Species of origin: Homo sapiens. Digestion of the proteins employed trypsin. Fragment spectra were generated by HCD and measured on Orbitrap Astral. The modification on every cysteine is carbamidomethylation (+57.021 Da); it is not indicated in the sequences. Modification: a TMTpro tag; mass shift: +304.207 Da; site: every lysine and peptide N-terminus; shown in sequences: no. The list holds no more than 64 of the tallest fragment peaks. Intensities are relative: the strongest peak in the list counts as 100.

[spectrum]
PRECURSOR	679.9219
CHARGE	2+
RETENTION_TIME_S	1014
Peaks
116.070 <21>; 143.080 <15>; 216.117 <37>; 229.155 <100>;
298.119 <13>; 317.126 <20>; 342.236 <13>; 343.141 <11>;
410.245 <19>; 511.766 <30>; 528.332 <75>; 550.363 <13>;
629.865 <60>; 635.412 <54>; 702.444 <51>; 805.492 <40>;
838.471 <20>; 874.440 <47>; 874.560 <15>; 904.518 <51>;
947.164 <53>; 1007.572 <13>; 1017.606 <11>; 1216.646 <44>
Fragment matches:
  229.16 y2
  317.13 int(NMA)
  342.24 y3
  702.44 b4
  904.52 b6
  1017.61 b7
Best hit: LIGNMALLPI
How sure: 0.70